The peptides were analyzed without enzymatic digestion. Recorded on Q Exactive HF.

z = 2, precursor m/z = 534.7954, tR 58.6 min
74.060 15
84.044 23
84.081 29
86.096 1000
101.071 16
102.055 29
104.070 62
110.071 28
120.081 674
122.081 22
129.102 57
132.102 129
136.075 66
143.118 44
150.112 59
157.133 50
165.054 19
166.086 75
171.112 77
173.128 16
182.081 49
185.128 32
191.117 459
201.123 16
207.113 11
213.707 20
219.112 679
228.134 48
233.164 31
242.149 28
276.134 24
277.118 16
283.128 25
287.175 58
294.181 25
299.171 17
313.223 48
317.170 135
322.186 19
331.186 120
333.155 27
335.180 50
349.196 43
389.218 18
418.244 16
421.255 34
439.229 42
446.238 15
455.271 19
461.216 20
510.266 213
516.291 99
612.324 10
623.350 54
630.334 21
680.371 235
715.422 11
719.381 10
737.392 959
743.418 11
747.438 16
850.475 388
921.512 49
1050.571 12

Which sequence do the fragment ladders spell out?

Precursor m/z 534.7954 at 2+ works out to 1067.576 Da neutral mass.

y series, reading in from the C-terminus, initial value water plus a proton (19.018):
y1 182.081: +163.063 = Y
y2 283.128: +101.047 = T
y3 439.229: +156.101 = R
y4 510.266: +71.037 = A
y5 623.350: +113.084 = L/I
y6 680.371: +57.021 = G
y7 737.392: +57.021 = G
y8 850.475: +113.083 = L/I
y9 921.512: +71.037 = A
Mass difference, last y ion to MH+: 147.07 = F

With a proton (1.007) as the starting point, the b ladder from the N-terminus reads:
b2 219.112: +218.105 = a gap (could be A + F, in either order)
b4 389.218: +170.106 = a gap (could be A + V, or G + L/I, in either order)
b5 446.238: +57.020 = G

Matched to FAIGGIARTY, 1067.576 Da calc. Note that the steps do not separate L from I.

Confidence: very high
Fragment matches: 74.060 = imm. T, 86.096 = imm. L/I, 120.081 = imm. F, 136.075 = imm. Y, 143.118 = internal IG-28, 157.133 = internal AI-28, 171.112 = internal IG, 182.081 = y1, 185.128 = internal AI, 191.117 = a2, 219.112 = b2, 228.134 = internal IGG, 242.149 = internal AIG, 283.128 = y2, 299.171 = internal AIGG, 389.218 = b4, 418.244 = a5, 439.229 = y3, 446.238 = b5, 510.266 = y4, 623.350 = y5, 680.371 = y6, 719.381 = y7-18, 737.392 = y7, 850.475 = y8, 921.512 = y9